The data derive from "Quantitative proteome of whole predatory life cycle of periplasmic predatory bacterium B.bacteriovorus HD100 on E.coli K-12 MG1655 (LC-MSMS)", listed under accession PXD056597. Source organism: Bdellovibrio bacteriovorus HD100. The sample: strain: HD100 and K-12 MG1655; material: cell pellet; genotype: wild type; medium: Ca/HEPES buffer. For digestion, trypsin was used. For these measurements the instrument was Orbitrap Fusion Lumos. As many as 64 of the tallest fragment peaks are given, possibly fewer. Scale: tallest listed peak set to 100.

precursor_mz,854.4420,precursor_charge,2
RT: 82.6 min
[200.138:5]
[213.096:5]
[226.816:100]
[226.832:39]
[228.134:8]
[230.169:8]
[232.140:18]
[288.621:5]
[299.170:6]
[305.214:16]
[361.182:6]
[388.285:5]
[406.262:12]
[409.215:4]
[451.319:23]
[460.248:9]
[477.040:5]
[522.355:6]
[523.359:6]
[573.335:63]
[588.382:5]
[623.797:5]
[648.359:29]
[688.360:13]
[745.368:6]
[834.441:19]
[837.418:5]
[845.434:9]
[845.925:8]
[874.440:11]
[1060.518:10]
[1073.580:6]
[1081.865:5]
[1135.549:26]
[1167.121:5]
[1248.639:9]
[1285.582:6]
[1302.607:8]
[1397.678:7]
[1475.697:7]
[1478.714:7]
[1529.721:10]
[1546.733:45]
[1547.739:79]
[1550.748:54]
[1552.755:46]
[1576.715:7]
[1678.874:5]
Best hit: [+304.2071]-TNQWWDIVEGR
How sure: 0.99
Competing matches: -
Theoretical neutral mass: 1706.8701 Da
Explained intensity: 34%
Cleavages seen: 8 of 10
Protein match: Replication restart protein PriA (priA, Q6MGZ0)
Position in protein: 215-225
Organism: Bdellovibrio bacteriovorus
Annotated peaks: y2 (232.14); cleaved tag (305.21); y3 (361.18); b1 (406.26); y4 (460.25); y5 (573.34); b3 (648.36); y6 (688.36); b4 (834.44); precursor-H2O(2+) (845.43); precursor-NH3(2+) (845.93); y7 (874.44); y8 (1060.52); b6 (1135.55); b7 (1248.64); y10-NH3 (1285.58); y10 (1302.61)